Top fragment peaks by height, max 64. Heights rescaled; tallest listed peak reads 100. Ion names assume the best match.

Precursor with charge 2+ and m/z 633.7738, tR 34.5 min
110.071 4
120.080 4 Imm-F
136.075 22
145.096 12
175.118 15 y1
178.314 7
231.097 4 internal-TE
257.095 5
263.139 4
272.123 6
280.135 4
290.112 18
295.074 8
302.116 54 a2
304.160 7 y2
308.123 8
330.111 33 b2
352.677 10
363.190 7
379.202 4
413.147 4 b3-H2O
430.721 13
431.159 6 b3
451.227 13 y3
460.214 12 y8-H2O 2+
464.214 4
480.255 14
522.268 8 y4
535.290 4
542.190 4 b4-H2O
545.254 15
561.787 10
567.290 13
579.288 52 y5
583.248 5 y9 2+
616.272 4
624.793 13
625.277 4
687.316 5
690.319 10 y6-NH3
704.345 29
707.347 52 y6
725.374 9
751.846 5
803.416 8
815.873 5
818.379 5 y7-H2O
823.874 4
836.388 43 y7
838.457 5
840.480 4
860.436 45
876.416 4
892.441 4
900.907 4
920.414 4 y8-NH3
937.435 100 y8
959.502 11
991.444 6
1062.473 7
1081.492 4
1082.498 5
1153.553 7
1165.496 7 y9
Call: TC(nem)TEQGAFER
P(correct): 0.99
Modified residues: N-ethylmaleimide on C2
Calculated mass: 1265.5347 Da
Share of listed intensity explained: 54%
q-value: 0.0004
Neutral mass: 1265.533 Da
Residues whose order the peaks leave open: none

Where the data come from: Species in the dataset: Yarrowia lipolytica and Rhodotorula toruloides. Experimental condition: strain: IFO0880; material: cells; method: label-free data-dependent acquisition, Orbitrap Fusion Lumos. The digesting enzyme was trypsin. Peptides were fragmented with HCD.